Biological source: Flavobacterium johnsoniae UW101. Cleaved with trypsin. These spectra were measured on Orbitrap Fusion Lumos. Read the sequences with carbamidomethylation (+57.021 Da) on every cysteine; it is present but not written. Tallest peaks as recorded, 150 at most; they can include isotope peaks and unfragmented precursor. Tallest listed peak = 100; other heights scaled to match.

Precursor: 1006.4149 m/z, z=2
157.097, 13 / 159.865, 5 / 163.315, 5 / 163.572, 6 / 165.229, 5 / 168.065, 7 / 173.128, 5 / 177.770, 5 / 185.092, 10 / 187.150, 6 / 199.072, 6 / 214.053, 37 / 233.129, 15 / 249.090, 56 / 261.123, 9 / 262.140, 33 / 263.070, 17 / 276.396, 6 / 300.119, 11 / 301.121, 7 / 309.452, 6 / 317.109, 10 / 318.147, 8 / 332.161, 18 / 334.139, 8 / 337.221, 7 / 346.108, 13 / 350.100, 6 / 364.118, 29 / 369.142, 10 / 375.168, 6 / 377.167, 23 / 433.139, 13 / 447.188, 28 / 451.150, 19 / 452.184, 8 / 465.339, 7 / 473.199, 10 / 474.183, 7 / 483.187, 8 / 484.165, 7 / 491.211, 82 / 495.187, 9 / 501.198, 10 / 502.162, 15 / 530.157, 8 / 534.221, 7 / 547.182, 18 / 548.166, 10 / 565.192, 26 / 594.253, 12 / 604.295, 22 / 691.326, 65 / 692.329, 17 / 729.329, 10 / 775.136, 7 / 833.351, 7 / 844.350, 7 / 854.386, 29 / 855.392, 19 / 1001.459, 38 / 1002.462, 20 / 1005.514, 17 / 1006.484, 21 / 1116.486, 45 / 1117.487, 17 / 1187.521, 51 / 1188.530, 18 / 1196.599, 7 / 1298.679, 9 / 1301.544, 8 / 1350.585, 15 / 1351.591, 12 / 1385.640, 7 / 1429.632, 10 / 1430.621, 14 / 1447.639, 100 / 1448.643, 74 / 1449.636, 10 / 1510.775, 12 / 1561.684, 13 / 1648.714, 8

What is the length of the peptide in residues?
17 residues in total.

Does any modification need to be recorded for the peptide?
Yes, modified as follows: oxidation on M2.

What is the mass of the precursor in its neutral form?
The neutral mass is 2010.815 Da, from (m/z − 1.00728) × 2.

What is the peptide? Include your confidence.
TM[Oxidation]DSNPYADFYSINDDK (high, 99%)

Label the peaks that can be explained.
185.092 = b2-CH4SO, 233.129 = internal PY-CO, 249.090 = b2, 261.123 = internal PY, 262.140 = y2, 263.070 = internal M[Oxidation]D, 300.119 = b3-CH4SO, 317.109 = internal DSN, 332.161 = internal PYA, 334.139 = internal ADF, 346.108 = b3-H2O, 350.100 = internal M[Oxidation]DS, 364.118 = b3, 375.168 = internal NPY, 377.167 = y3, 433.139 = b4-H2O, 447.188 = internal PYAD, 451.150 = b4, 473.199 = y4-H2O, 474.183 = y4-NH3, 491.211 = y4, 501.198 = b5-CH4SO, 547.182 = b5-H2O, 548.166 = b5-NH3, 565.192 = b5, 594.253 = internal PYADF, 604.295 = y5, 691.326 = y6, 692.329 = y6+i, 854.386 = y7, 855.392 = y7+i, 1001.459 = y8, 1002.462 = y8+i, 1116.486 = y9, 1117.487 = y9+i, 1187.521 = y10, 1188.530 = y10+i, 1350.585 = y11, 1351.591 = y11+i, 1429.632 = y12-H2O, 1430.621 = y12-NH3, 1447.639 = y12, 1448.643 = y12+i, 1449.636 = y12+2i, 1561.684 = y13, 1648.714 = y14

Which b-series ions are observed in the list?
b2, b3, b4 and b5.

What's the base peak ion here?
Peak m/z 1447.639 -> y12: the last 12 residues (PYADFYSINDDK), charge 1+.

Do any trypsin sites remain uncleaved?
None present.

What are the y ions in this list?
y2, y3, y4, y5, y6, y7, y8, y9, y10, y11, y12, y13 and y14.